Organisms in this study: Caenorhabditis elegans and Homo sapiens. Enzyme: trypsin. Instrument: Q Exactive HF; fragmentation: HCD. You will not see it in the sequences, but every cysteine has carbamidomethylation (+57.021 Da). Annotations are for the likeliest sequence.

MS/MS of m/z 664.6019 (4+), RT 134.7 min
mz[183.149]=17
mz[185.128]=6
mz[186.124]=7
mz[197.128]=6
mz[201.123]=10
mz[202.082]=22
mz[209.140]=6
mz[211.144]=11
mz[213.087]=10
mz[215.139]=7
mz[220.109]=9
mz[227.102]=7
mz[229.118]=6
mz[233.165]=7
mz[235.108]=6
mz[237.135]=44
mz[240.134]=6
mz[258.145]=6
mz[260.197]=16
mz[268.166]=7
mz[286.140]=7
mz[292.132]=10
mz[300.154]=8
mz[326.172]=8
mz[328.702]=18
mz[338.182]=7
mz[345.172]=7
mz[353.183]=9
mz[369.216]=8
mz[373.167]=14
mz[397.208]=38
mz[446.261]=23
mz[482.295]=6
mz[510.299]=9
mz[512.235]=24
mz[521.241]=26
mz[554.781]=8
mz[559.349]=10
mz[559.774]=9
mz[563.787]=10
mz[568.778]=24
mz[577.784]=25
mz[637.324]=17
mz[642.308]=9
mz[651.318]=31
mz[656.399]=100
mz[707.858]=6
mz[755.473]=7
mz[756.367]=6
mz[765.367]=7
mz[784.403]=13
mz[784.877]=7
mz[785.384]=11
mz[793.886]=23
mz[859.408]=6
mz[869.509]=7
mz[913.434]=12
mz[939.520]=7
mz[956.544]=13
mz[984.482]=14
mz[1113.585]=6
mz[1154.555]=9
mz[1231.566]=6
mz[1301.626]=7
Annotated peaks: [(260.20, "y2+"), (446.26, "y4+"), (559.35, "y5+"), (656.40, "y6+"), (328.70, "y6++"), (755.47, "y7+"), (869.51, "y8+"), (956.54, "y9+"), (237.14, "b2+"), (338.18, "b3+"), (521.24, "b9++"), (1154.56, "b10+"), (577.78, "b10++"), (1301.63, "b11+"), (651.32, "b11++"), (707.86, "b12++"), (765.37, "b13++"), (793.89, "b14++"), (939.52, "y9-NH3+"), (512.24, "b9-H2O++"), (568.78, "b10-H2O++"), (642.31, "b11-H2O++"), (756.37, "b13-H2O++"), (784.88, "b14-H2O++"), (209.14, "a2+"), (183.15, "int. PI-CO"), (197.13, "int. VP"), (201.12, "int. SI"), (202.08, "int. SN"), (211.14, "int. PI"), (229.12, "int. ID"), (240.13, "int. GIS-H2O"), (258.15, "int. GIS"), (268.17, "int. PIG"), (286.14, "int. IDG"), (300.15, "int. IGE"), (397.21, "int. PIGE"), (785.38, "b14-H2O++ 13C")]
Best match: VHTTYSHQSIFIDGISNVPIGEIK (confidence 0.99)
Error: +3.0 ppm | Explained intensity: 73% | Cleavages seen: 15 of 23 | Protein: Piwi domain-containing protein (vsra-1, A0ACB0XJX6)